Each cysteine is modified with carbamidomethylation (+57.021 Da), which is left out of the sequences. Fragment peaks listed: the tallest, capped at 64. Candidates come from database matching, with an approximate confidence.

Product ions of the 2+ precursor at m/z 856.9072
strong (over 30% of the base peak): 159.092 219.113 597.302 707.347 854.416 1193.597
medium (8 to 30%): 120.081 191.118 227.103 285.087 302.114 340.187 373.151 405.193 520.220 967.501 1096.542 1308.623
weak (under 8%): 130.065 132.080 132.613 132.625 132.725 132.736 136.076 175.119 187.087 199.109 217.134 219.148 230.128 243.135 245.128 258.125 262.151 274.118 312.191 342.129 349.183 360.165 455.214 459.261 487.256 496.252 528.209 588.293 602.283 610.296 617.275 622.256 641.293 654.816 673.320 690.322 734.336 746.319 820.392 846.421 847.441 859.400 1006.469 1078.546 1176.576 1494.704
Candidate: FAWDPEIFPNFSSR
ID confidence: 99%
Molecular formula: C82H109N19O22
Mass error: +0.2 ppm
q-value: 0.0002
Protein match: Uncharacterized protein (WBGene00104946, A0A8R1YFW3)
Residues: 872-885
Precursor neutral mass: 1711.800 Da
Stretches of unproven order: F1-A2
Assigned peaks:
* 175.12 = y1
* 262.15 = y2
* 349.18 = y3
* 496.25 = y4
* 610.30 = y5
* 707.35 = y6
* 854.42 = y7
* 967.50 = y8
* 1096.54 = y9
* 1193.60 = y10
* 597.30 = y10 2+
* 1308.62 = y11
* 654.82 = y11 2+
* 1494.70 = y12
* 219.11 = b2
* 405.19 = b3
* 520.22 = b4
* 617.28 = b5
* 746.32 = b6
* 859.40 = b7
* 1006.47 = b8
* 690.32 = y6-NH3
* 1176.58 = y10-NH3
* 588.29 = y10-H2O 2+
* 191.12 = a2
* 199.11 = PE-CO internal
* 217.13 = FP-CO internal
* 227.10 = PE internal
* 230.13 = AW-CO internal
* 243.14 = EI internal
* 245.13 = FP internal
* 258.13 = AW internal
* 274.12 = WD-CO internal
* 302.11 = WD internal
* 340.19 = PEI internal
* 342.13 = DPE internal
* 373.15 = AWD internal
* 455.21 = DPEI internal
* 487.26 = PEIF internal
* 528.21 = WDPE internal
* 120.08 = imm F
* 159.09 = imm W

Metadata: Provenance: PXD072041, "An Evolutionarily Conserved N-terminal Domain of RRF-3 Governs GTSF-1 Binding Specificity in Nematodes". Organisms in this study: Caenorhabditis briggsae and Pristionchus pacificus. Sample details: material: whole animals (gravid adults); genotype: wild type; treatment: IgG control (rabbit IgG); time: adult; extract: immunoprecipitation. Protein cleavage by trypsin. Instrument: Q Exactive Plus; fragmentation: HCD.